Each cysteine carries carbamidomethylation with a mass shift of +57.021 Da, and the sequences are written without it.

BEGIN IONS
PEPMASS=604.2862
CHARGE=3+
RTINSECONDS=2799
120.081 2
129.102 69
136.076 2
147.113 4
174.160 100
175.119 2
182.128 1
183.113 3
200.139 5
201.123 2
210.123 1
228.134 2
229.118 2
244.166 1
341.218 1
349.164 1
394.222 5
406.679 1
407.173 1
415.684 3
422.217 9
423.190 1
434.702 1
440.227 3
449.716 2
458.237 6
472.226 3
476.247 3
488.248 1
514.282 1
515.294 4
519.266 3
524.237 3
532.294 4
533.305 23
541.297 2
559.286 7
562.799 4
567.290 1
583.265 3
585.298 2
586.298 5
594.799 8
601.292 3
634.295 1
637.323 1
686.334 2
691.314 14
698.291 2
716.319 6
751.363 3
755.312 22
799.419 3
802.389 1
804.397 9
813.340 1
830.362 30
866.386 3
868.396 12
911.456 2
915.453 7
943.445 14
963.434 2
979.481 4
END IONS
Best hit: VRESEDNILGDNFM(ox)R
Match probability: 99%
Elemental formula: C74H119N23O28S | Precursor error: +2.9 ppm | Matched intensity: 31% | Precursor neutral mass: 1809.837 Da | Residues whose order the peaks leave open: V1-E5, N12-M14
Assignments:
y1	175.119
NIL internal	341.218
b7-H2O++	406.679
b7-NH3++	407.173
b7++	415.684
y7++	434.702
b8++	472.226
y4-CH4SO	519.266
y4	583.265
b5	601.292
y5-CH4SO	634.295
y6-CH4SO	691.314
y5	698.291
b6	716.319
y6	755.312
y7-CH4SO	804.397
b7-NH3	813.340
b7	830.362
y7	868.396
a8	915.453
b8	943.445

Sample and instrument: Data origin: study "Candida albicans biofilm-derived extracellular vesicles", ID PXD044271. The material is from Candida albicans. Digest: trypsin. Spectra were acquired on Q Exactive HF.